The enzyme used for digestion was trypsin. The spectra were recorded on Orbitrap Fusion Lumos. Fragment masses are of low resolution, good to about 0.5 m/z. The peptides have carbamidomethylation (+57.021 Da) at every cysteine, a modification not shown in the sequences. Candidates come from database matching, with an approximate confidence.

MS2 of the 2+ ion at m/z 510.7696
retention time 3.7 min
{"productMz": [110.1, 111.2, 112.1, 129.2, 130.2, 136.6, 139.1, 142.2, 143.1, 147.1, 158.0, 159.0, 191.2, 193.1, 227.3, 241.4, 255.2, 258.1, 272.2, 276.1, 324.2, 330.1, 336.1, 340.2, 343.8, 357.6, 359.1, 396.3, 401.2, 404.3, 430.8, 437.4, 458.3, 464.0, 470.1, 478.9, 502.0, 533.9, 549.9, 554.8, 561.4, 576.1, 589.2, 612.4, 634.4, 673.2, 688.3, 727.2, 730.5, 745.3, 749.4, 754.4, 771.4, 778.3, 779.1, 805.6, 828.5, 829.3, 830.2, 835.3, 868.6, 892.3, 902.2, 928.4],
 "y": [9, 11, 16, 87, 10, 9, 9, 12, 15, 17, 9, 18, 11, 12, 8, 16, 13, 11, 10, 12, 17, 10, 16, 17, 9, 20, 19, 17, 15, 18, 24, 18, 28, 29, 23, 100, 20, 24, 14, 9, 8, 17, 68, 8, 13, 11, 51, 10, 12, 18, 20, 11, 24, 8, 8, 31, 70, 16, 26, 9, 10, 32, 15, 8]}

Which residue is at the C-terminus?
Arginine (R)

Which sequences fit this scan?
KGM(ox)VMVSPR (secure)

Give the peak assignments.
y2	272.2
y3	359.1
y4	458.3
y5	589.2
y6	688.3
y7	835.3
y8	892.3
b7	749.4
parent-H2O++	502.0

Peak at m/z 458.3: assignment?
The peak at m/z 458.3 is the ion y4, which here means the last 4 residues (VSPR), charge 1+.